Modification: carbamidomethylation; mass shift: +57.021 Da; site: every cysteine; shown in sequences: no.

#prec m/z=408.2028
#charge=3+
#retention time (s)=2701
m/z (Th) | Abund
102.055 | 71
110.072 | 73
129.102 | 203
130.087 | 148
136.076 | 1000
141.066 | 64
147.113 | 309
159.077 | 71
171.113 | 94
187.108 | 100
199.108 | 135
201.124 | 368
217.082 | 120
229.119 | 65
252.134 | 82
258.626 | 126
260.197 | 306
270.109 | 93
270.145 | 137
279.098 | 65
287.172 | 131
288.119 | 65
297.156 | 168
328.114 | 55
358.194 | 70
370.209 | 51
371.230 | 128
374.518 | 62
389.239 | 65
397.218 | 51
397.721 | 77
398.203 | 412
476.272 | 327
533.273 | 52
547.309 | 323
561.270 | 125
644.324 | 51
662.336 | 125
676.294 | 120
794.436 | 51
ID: TPAQYDASELK
Chance of being right: 99%
Mods: none
Molecular formula: C53H83N13O20
Monoisotopic mass: 1221.5877 Da
Precursor error: -0.9 ppm
Cleavages seen: 10 of 10
Measured neutral mass: 1221.587 Da
Residues whose order the peaks leave open: none
Peak assignments: immonium Y = 136.08 | b4 = 398.20 | y4 = 476.27 | y5 = 547.31 | y1 = 147.11 | y2 = 260.20 | y1-H2O = 129.10 | PAQ internal = 297.16 | y1-NH3 = 130.09 | b3 = 270.15 | b2 = 199.11 | y3-H2O = 371.23 | b5 = 561.27 | y6 = 662.34 | SE internal = 217.08 | b6 = 676.29 | a2 = 171.11 | ASE-H2O internal = 270.11 | b3-H2O = 252.13 | AS internal = 159.08 | immonium E = 102.06 | y3 = 389.24 | YD internal = 279.10 | ASE internal = 288.12 | AS-H2O internal = 141.07 | y10³⁺ = 374.52 | a5 = 533.27 | a4 = 370.21 | y6-H2O = 644.32

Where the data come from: Biological source: Homo sapiens. Sample details: material: saliva; clinical group: healthy; fraction: 5. Proteolysis was carried out with trypsin. Fragmentation type: HCD.